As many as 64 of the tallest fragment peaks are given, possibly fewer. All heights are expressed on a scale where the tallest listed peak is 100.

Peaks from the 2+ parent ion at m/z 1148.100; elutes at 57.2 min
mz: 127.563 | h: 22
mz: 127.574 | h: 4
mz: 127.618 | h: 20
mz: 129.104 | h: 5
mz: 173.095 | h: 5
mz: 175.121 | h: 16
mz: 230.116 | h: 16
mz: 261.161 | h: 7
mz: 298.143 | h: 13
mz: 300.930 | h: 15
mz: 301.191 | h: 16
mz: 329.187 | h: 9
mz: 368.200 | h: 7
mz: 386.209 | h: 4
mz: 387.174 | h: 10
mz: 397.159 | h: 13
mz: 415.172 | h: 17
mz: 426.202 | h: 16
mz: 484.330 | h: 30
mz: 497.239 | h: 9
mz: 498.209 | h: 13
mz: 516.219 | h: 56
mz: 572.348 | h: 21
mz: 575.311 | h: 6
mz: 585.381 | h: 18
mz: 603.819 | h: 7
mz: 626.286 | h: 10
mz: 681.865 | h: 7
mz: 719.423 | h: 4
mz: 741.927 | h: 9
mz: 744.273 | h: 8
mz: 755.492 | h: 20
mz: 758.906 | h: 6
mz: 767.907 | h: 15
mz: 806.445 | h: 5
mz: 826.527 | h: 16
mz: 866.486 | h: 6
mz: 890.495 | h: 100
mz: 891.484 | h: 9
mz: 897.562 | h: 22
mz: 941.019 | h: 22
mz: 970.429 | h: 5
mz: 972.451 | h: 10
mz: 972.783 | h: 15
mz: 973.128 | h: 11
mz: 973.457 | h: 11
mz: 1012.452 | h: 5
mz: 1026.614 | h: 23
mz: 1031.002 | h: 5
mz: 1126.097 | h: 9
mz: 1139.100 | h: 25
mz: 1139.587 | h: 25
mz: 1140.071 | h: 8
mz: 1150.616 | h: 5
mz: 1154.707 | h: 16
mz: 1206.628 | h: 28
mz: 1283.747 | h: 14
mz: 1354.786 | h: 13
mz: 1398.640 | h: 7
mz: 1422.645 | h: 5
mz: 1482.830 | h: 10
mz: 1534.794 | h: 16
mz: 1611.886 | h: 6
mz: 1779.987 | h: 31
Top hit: C(+39.99)ASLTPAEQAEKEAAGLTPVIR
Estimated confidence: 70%
Other possibilities: other - 30%
Precursor neutral mass: 2294.185 Da
Peak assignments: [(175.12, "y1"), (484.33, "y4"), (585.38, "y5"), (755.49, "y7"), (826.53, "y8"), (897.56, "y9"), (1026.61, "y10"), (1154.71, "y11"), (1283.75, "y12"), (1354.79, "y13"), (741.93, "y14++"), (1611.89, "y15"), (806.45, "y15++"), (1779.99, "y17"), (890.50, "y17++"), (941.02, "y18++"), (415.17, "b4"), (516.22, "b5"), (1012.45, "b10"), (1398.64, "b13"), (397.16, "b4-H2O"), (498.21, "b5-H2O"), (387.17, "a4"), (1139.10, "prec-H2O++"), (1139.59, "prec-NH3++"), (298.14, "int(PAE)"), (329.19, "int(AEK)"), (426.20, "int(PAEQ)"), (497.24, "int(PAEQA)"), (626.29, "int(PAEQAE)")]

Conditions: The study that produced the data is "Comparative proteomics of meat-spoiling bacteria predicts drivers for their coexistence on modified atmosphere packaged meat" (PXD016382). Conditions of this sample: material: bacterial cells; medium: meat simulation medium; time: exponential growth phase. Peptides were produced with trypsin as the protease. Measured on Q Exactive HF-X (HCD).